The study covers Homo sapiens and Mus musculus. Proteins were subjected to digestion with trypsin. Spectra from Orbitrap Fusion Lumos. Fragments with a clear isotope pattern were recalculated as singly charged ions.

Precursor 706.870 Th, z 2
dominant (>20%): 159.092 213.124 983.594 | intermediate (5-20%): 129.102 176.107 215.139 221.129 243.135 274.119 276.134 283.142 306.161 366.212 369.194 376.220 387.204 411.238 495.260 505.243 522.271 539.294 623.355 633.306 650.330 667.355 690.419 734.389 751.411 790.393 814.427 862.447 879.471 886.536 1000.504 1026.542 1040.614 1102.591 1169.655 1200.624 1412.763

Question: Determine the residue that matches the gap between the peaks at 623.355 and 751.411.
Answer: Peak-to-peak difference 128.056; matches glutamine (Q), residue mass 128.059.

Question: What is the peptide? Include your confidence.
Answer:
- LSWFQQKPGQPP | near certain, 99%

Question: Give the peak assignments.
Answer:
* 159.092 = imm. W
* 213.124 = y2
* 274.119 = int. SW
* 276.134 = int. FQ
* 283.142 = int. PGQ
* 369.194 = b3-H2O
* 387.204 = b3
* 411.238 = int. QKPG
* 495.260 = y5
* 623.355 = y6
* 650.330 = y11++
* 734.389 = y7-NH3
* 751.411 = y7
* 790.393 = b6
* 862.447 = y8-NH3
* 879.471 = y8
* 1026.542 = y9
* 1200.624 = b10

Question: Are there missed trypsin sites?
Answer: The peptide contains none.